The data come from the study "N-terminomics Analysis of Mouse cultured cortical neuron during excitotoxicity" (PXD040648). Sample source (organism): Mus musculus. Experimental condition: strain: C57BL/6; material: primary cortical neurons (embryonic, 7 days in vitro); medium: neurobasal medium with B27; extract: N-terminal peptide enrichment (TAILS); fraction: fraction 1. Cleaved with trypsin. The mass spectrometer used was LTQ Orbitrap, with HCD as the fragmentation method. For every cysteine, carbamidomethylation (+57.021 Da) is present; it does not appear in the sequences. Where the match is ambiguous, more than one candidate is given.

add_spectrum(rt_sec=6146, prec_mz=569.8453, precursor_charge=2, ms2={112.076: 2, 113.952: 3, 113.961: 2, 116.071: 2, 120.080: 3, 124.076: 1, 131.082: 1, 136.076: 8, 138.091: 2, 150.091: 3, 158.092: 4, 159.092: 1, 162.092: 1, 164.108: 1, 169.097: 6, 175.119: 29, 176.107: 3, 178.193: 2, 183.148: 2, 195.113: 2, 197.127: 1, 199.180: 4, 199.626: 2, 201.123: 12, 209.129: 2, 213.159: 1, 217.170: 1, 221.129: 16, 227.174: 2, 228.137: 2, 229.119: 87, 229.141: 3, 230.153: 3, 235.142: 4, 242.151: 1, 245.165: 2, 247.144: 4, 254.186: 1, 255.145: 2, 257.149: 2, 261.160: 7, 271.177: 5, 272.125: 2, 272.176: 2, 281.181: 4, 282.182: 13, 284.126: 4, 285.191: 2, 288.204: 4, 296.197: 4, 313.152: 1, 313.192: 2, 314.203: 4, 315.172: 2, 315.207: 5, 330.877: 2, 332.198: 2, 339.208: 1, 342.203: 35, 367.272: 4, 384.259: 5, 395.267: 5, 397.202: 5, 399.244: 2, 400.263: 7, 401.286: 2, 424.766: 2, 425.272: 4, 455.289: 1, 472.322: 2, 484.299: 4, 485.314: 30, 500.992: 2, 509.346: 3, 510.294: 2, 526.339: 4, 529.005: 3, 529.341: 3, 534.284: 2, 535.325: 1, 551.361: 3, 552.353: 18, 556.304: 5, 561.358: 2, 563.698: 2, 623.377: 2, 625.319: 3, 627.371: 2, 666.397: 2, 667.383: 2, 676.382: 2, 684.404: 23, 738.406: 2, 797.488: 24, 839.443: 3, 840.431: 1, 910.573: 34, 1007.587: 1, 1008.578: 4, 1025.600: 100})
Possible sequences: none found
Observed mass: 1137.676 Da